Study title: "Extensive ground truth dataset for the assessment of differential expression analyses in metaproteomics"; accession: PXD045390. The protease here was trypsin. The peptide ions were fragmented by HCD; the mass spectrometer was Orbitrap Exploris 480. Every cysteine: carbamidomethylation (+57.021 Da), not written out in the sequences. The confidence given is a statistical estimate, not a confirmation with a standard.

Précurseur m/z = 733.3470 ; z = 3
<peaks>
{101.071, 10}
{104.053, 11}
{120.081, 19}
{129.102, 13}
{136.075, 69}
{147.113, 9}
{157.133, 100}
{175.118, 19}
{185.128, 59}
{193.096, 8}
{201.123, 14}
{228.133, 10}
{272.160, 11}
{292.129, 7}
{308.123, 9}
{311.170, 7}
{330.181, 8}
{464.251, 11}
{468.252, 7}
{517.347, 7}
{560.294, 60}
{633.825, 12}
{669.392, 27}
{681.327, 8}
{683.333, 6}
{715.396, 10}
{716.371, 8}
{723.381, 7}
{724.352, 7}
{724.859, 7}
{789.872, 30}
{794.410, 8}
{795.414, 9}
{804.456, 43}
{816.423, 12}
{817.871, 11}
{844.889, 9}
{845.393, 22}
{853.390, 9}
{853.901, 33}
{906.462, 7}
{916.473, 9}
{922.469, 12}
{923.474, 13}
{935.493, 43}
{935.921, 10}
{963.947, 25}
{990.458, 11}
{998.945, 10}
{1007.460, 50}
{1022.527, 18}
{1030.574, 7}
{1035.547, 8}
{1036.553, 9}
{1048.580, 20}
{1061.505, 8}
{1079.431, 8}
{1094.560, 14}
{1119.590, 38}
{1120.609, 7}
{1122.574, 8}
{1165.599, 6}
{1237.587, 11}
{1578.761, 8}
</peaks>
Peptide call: ALSGYQDDNDALMASETLKR [confident]
Modifications: none
Elemental formula: C91H148N26O35S
Theoretical neutral mass: 2197.0321 Da
Mass error: -5.9 ppm
Intensity explained: 57%
Bond coverage: 10 of 19
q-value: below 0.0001
Neutral mass: 2197.019 Da
Residues the ladder does not order: A1-L2, G4-Y5, D7-D10, A14-E16, T17-K19
Fragment assignments:
immonium Q: 101.07
immonium M: 104.05
immonium Y: 136.08
a2: 157.13
y1: 175.12
b2: 185.13
internal-LS: 201.12
b3: 272.16
internal-YQ: 292.13
internal-SGY: 308.12
b4-H2O: 311.17
y8^2+: 468.25
y4: 517.35
y14^2+: 789.87
y7: 804.46
y15-H2O^2+: 844.89
y15-NH3^2+: 845.39
y15^2+: 853.90
y8: 935.49
y17^2+: 963.95
y18-NH3^2+: 998.95
y18^2+: 1007.46
y9-H2O: 1030.57
y9: 1048.58
b10: 1079.43